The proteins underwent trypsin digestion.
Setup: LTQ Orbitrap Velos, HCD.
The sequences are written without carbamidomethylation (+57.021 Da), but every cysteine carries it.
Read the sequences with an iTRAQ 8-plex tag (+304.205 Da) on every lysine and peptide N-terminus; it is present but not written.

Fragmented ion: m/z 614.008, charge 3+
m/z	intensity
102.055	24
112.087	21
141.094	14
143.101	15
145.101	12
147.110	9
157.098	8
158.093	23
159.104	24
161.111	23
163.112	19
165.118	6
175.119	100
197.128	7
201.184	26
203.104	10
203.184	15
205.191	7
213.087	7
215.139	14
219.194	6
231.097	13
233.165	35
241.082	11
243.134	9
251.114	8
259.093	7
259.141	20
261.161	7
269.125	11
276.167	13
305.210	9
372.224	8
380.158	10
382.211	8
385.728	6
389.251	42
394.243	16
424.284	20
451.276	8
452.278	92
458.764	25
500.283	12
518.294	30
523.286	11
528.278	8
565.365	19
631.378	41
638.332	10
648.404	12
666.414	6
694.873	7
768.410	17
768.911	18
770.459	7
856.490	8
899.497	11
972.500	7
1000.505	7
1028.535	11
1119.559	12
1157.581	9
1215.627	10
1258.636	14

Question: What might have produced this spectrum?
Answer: FITEEERLELTR
Estimated confidence: confident, 99%
Other possibilities: none

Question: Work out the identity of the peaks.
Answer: 175.119 (y(1)), 276.167 (y(2)), 389.251 (y(3)), 518.294 (y(4)), 631.378 (y(5)), 394.243 (y(6)++), 458.764 (y(7)++), 523.286 (y(8)++), 638.332 (y(10)++), 694.873 (y(11)++), 452.278 (b(1)), 565.365 (b(2)), 666.414 (b(3)), 158.093 (y(1)-NH3), 259.141 (y(2)-NH3), 372.224 (y(3)-NH3), 500.283 (y(4)-H2O), 770.459 (y(6)-NH3), 385.728 (y(6)-NH3++), 899.497 (y(7)-NH3), 1028.535 (y(8)-NH3), 1157.581 (y(9)-NH3), 1258.636 (y(10)-NH3), 648.404 (b(3)-H2O), 424.284 (a(1)), 197.128 (int. IT-H2O), 203.104 (int. TE-CO), 213.087 (int. TE-H2O), 215.139 (int. IT), 231.097 (int. TE), 241.082 (int. EE-H2O), 243.134 (int. LE), 259.093 (int. EE), 528.278 (int. EERL), 102.055 (immonium E), 112.087 (immonium R-NH3), 305.210 (cleaved tag)

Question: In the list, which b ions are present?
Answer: b1, b2 and b3.

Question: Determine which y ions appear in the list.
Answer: y1, y2, y3, y4, y5, y6, y7, y8, y10 and y11.

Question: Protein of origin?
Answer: Aspartate--tRNA ligase, mitochondrial (Dars2, Q3KRD0, Rattus norvegicus), residues 416 to 427.

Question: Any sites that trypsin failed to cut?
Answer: The missed-cleavage count is 1, with no cut after R7.